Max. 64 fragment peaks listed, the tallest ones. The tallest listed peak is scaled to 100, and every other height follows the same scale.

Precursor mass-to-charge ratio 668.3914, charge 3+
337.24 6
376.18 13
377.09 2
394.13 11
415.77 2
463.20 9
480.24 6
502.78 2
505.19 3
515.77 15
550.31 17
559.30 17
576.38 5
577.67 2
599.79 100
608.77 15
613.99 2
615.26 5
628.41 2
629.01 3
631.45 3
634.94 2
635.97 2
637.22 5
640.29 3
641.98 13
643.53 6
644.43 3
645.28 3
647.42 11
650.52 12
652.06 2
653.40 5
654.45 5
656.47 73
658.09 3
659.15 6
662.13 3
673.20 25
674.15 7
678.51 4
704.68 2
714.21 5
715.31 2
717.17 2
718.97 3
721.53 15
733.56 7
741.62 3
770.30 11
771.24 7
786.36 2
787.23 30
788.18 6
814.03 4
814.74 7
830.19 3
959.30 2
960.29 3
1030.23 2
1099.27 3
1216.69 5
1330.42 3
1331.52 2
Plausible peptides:
- [+229.1629]-C[+57.0215]LTIIEASVNPISK[+229.1629] [firm, 99%]
Modifications: a TMT 6/10/11-plex tag on the N-terminus, carbamidomethylation on C1 and a TMT 6/10/11-plex tag on K14
Calculated monoisotopic mass: 2002.1538 Da
Matched intensity: 67%
Bond coverage: 8 of 13
Protein match: Leucine-rich repeat-containing protein 7 (Lrrc7, Q80TE7)
Location: 116-129
Neutral mass: 2002.152 Da
Order not fixed by the main ion series: C1-I4, I5-E6, S8-V9
Ions assigned:
- 599.79: b9-H2O^2
- 656.47: b10-H2O^2 or y4-NH3
- 787.23: y5
- 673.20: y4
- 550.31: b8-H2O^2
- 559.30: b8^2 or y3-NH3
- 515.77: b7^2
- 608.77: b9^2
- 376.18: y1
- 394.13: y5^2
- 770.30: y5-NH3
- 463.20: y2
- 674.15: y4 13C
- 771.24: y5-NH3 13C
- 788.18: y5 13C
- 714.21: b11^2
- 1216.69: b9
- 717.17: b4
- 377.09: y1 13C
- 959.30: b6

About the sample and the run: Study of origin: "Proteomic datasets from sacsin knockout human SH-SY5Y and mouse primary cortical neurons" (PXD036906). Derived from Mus musculus. The sample was digested using trypsin. Fragmentation by CID. Fragment masses are of low resolution, good to about 0.5 m/z.